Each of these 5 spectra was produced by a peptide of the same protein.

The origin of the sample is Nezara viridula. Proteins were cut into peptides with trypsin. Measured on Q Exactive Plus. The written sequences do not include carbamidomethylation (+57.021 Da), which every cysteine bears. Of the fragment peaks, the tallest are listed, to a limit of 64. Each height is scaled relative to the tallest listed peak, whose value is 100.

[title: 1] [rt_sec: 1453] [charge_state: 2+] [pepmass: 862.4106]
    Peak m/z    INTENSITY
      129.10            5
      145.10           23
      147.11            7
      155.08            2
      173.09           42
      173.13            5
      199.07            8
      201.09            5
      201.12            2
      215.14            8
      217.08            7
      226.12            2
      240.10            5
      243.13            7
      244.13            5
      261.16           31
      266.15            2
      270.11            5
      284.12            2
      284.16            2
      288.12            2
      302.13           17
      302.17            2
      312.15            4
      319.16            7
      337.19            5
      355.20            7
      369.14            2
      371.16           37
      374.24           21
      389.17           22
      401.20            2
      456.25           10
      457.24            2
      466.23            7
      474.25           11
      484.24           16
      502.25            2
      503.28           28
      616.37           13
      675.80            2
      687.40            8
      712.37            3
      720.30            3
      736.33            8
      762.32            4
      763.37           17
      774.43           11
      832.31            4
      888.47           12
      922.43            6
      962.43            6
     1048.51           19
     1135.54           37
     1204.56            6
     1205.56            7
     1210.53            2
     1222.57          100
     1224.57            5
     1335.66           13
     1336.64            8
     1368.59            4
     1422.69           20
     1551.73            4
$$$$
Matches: {"TAESISSCNSALEINK": "99%"}
Fragment annotation: 1222.57 [y11] | 173.09 [b2] | 371.16 [b4-H2O] | 1135.54 [y10] | 261.16 [y2] | 503.28 [y4] | 145.10 [a2] | 389.17 [b4] | 374.24 [y3] | 1422.69 [y13] | 1048.51 [y9] | 302.13 [b3] | 484.24 [b5-H2O] | 1335.66 [y12] | 616.37 [y5] | 888.47 [y8] | 474.25 [a5] | 774.43 [y7] | 215.14 [LE-CO internal] | 687.40 [y6] | 199.07 [ES-H2O internal] | 1205.56 [y11-NH3] | 217.08 [ES internal] | 243.13 [LE internal] | 147.11 [y1] | 1204.56 [y11-H2O] | 129.10 [y1-H2O] | 201.09 [AE internal] | 173.13 [SI-CO internal] | 244.13 [y2-NH3] | 1551.73 [y14] | 201.12 [SI internal] | 401.20 [AESI internal] | 284.12 [b3-H2O] | 502.25 [b5] | 155.08 [b2-H2O]

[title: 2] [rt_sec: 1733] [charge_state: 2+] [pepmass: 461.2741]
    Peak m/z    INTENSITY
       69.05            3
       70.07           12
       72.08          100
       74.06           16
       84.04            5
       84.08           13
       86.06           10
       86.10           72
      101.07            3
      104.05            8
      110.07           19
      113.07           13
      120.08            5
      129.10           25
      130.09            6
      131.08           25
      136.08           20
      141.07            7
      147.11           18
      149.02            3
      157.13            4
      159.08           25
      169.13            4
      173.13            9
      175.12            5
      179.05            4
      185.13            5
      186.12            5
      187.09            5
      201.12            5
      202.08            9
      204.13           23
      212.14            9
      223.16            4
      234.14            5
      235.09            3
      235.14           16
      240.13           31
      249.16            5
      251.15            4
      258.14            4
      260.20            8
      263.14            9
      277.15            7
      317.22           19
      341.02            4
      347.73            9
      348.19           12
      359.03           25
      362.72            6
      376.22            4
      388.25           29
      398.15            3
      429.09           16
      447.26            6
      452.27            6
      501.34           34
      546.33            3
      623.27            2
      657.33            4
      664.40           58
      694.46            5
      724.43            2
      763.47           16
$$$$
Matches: {"GTVYLALGK": "99%"}
Fragment annotation: 72.08 [imm V] | 86.10 [imm L/I] | 664.40 [y6] | 501.34 [y5] | 240.13 [b3-H2O] | 388.25 [y4] | 131.08 [a2] | 159.08 [b2] | 129.10 [y1-H2O] | 204.13 [y2] | 136.08 [imm Y] | 317.22 [y3] | 147.11 [y1] | 763.47 [y7] | 235.14 [VY-CO internal] | 74.06 [imm T] | 84.08 [imm K-NH3] | 348.19 [YLA internal] | 173.13 [TV-CO internal] | 263.14 [VY internal] | 277.15 [YL internal] | 141.07 [b2-H2O] | 130.09 [y1-NH3] | 452.27 [prec-H2O++] | 447.26 [VYLA internal] | 249.16 [YL-CO internal] | 201.12 [TV internal] | 185.13 [LA internal] | 186.12 [y2-H2O] | 258.14 [b3] | 376.22 [VYL internal] | 157.13 [LA-CO internal]

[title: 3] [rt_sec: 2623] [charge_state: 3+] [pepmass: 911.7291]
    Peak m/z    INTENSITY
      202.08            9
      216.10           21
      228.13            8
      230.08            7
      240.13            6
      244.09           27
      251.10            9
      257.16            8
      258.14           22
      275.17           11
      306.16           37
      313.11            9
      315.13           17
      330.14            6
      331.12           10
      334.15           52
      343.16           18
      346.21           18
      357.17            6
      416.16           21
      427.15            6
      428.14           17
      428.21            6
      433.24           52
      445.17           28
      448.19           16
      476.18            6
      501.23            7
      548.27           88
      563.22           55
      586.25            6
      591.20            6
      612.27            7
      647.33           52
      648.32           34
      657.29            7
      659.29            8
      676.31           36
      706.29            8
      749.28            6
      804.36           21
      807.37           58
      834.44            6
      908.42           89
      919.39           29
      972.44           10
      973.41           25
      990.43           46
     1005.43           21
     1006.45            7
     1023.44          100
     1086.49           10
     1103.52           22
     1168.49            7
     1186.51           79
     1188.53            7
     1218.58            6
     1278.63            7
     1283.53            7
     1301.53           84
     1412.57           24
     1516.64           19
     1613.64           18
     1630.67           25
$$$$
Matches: {"FWNDIQDAINSQDYDTCVDSAQK": "99%"}
Fragment annotation: 1023.44 [y9] | 908.42 [y8] | 548.27 [y5] | 1301.53 [y11] | 1186.51 [y10] | 807.37 [y7] | 563.22 [b4] | 433.24 [y4] | 334.15 [b2] | 647.33 [y6] | 990.43 [b8] | 306.16 [a2] | 676.31 [b5] | 919.39 [b7] | 445.17 [NSQD internal] | 244.09 [QD internal] | 1630.67 [y14] | 973.41 [b8-NH3] | 1412.57 [y12-NH3] | 258.14 [y2-NH3] | 1103.52 [b9] | 416.16 [WND internal] | 804.36 [b6] | 1005.43 [y9-H2O] | 216.10 [SQ internal] | 1516.64 [y13] | 343.16 [NDI internal] | 346.21 [y3] | 1613.64 [y14-NH3] | 315.13 [QDA internal] | 448.19 [b3] | 275.17 [y2] | 331.12 [SQD internal] | 1086.49 [b9-NH3] | 202.08 [NS internal] | 313.11 [SQD-H2O internal] | 228.13 [IN internal] | 257.16 [y2-H2O] | 706.29 [y12-H2O++] | 1168.49 [y10-H2O] | 230.08 [ND internal] | 1283.53 [y11-H2O] | 330.14 [NSQ internal] | 357.17 [DIQ internal] | 428.21 [IQDA internal] | 476.18 [DTCV internal]

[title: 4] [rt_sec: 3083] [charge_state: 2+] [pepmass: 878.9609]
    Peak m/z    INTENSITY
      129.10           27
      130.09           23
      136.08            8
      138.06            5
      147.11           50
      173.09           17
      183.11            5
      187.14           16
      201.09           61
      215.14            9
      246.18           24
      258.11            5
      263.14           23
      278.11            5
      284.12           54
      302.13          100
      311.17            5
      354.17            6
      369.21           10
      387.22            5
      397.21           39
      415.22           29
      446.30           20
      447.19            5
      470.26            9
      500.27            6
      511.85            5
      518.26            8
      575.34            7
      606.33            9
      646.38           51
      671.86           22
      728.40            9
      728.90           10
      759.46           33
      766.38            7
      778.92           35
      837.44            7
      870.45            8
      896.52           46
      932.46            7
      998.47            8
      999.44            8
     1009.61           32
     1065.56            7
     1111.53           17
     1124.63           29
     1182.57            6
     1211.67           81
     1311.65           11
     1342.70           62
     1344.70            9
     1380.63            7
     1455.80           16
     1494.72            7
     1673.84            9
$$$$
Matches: {"AETLMSDIHLAESLVK": "99%"}
Fragment annotation: 302.13 [b3] | 1211.67 [y11] | 1342.70 [y12] | 201.09 [b2] | 284.12 [b3-H2O] | 646.38 [y6] | 147.11 [y1] | 896.52 [y8] | 397.21 [b4-H2O] | 778.92 [y14++] | 759.46 [y7] | 1009.61 [y9] | 1124.63 [y10] | 415.22 [b4] | 129.10 [y1-H2O] | 246.18 [y2] | 130.09 [y1-NH3] | 671.86 [y12++] | 446.30 [y4] | 173.09 [a2] | 1111.53 [b10] | 1455.80 [y13] | 187.14 [TL-CO internal] | 728.90 [y13++ 13C] | 728.40 [y13++] | 215.14 [TL internal] | 606.33 [y11++] | 998.47 [b9] | 870.45 [prec-NH3++] | 575.34 [y5] | 1380.63 [b13-H2O] | 1182.57 [b11] | 387.22 [a4] | 447.19 [LMSD internal]

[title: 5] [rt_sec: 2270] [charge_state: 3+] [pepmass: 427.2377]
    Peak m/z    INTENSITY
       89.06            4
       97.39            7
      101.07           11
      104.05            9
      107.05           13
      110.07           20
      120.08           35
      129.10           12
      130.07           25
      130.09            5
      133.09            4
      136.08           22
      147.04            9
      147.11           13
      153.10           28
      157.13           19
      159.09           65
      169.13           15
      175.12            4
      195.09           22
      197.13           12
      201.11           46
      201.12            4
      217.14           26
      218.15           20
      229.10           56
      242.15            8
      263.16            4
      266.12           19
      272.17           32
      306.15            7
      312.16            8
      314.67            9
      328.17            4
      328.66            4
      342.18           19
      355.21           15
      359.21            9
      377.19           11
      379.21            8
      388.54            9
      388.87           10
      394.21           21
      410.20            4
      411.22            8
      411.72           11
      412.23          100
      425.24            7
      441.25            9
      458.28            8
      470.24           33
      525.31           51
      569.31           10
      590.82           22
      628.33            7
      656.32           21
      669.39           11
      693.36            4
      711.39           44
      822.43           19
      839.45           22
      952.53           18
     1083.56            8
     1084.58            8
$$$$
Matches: {"VPMIQWLGHAK": "99%"}
Fragment annotation: 412.23 [y4] | 159.09 [imm W] | 229.10 [PM internal] | 525.31 [y5] | 201.11 [PM-CO internal] | 711.39 [y6] | 470.24 [PMIQ internal] | 590.82 [y10++] | 195.09 [GH internal] | 839.45 [y7] | 394.21 [y10+++] | 656.32 [PMIQW internal] | 110.07 [imm H] | 218.15 [y2] | 822.43 [y7-NH3] | 342.18 [PMI internal] | 266.12 [GHA internal] | 952.53 [y8] | 169.13 [a2] | 355.21 [y3] | 147.11 [y1] | 197.13 [b2] | 129.10 [y1-H2O] | 411.72 [y7-NH3++] | 101.07 [imm Q] | 569.31 [b5] | 104.05 [imm M] | 441.25 [b4] | 379.21 [LGHA internal] | 242.15 [IQ internal] | 1083.56 [y9] | 130.09 [y1-NH3] | 328.17 [b3] | 263.16 [y5++] | 201.12 [y2-NH3]

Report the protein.
J domain-containing protein (NEZAVI_LOCUS12005, A0A9P0HIW6).

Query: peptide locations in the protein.
GTVYLALGK (77-85), AETLMSDIHLAESLVK (146-161), FWNDIQDAINSQDYDTCVDSAQK (266-288), VPMIQWLGHAK (296-306), TAESISSCNSALEINK (317-332).

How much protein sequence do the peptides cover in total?
Covered residues: 75/492 (15%).